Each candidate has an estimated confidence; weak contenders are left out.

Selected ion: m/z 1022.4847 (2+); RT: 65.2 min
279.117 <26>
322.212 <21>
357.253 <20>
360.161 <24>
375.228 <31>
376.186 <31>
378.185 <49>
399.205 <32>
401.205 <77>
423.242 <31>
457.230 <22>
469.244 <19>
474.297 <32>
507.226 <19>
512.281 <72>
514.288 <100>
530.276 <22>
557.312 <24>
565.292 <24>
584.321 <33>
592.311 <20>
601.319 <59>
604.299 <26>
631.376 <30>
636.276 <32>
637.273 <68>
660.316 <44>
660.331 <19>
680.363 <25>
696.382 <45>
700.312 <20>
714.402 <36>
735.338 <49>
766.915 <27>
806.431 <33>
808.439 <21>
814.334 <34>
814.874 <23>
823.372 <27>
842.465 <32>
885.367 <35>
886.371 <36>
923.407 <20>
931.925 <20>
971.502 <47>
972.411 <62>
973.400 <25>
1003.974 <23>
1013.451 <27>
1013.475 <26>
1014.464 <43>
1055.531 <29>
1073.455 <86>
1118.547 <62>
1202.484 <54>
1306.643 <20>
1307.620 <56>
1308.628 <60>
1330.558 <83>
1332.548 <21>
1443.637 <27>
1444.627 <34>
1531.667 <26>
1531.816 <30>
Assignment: AITDLSLQETSADEM[Oxidation]TFR
Confidence: 0.99
Modifications: oxidation on M15
Monoisotopic mass: 2042.9467 Da
Precursor error: +4.0 ppm
Intensity explained: 39%
Bond coverage: 10 of 17
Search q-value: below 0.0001
Protein: Ermin (ERMN, Q8TAM6)
Protein positions: 93-110
Order not fixed by the main ion series: A1-D4, D13-M15, T16-R18
Peak assignments:
279.117 <26> (?)
322.212 <21> (?)
357.253 <20> (?)
360.161 <24> (?)
375.228 <31> (?)
376.186 <31> (?)
378.185 <49> (?)
399.205 <32> (?)
401.205 <77> (b4)
423.242 <31> (y3)
457.230 <22> (?)
469.244 <19> (?)
474.297 <32> (?)
507.226 <19> (?)
512.281 <72> (?)
514.288 <100> (b5)
530.276 <22> (?)
557.312 <24> (?)
565.292 <24> (?)
584.321 <33> (?)
592.311 <20> (?)
601.319 <59> (b6)
604.299 <26> (?)
631.376 <30> (?)
636.276 <32> (?)
637.273 <68> (?)
660.316 <44> (?)
660.331 <19> (?)
680.363 <25> (?)
696.382 <45> (b7-H2O)
700.312 <20> (?)
714.402 <36> (b7)
735.338 <49> (?)
766.915 <27> (?)
806.431 <33> (?)
808.439 <21> (?)
814.334 <34> (y6)
814.874 <23> (?)
823.372 <27> (?)
842.465 <32> (b8)
885.367 <35> (y7)
886.371 <36> (y7 M+1)
923.407 <20> (?)
931.925 <20> (?)
971.502 <47> (b9)
972.411 <62> (y8)
973.400 <25> (?)
1003.974 <23> (?)
1013.451 <27> (?)
1013.475 <26> (prec-H2O++)
1014.464 <43> (?)
1055.531 <29> (b10-NH3)
1073.455 <86> (y9)
1118.547 <62> (?)
1202.484 <54> (y10)
1306.643 <20> (?)
1307.620 <56> (?)
1308.628 <60> (?)
1330.558 <83> (y11)
1332.548 <21> (?)
1443.637 <27> (y12)
1444.627 <34> (?)
1531.667 <26> (?)
1531.816 <30> (?)
Apparently also in the isolation window: MFVEEVSTGQEC[Propionamide]GVVLDK, charge 2, m/z 1020.99; its peaks: 279.117 (b2) | 378.185 (b3) | 507.226 (b4) | 735.338 (b6) | 1118.547 (y10)

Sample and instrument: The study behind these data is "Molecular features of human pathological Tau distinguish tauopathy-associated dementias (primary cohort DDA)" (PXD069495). Organism(s): Homo sapiens. Conditions of this sample: material: cerebral cortex; clinical group: chronic traumatic encephalopathy; extract: sarkosyl-insoluble fraction. Peptides were produced with trypsin as the protease. MS used: timsTOF Pro.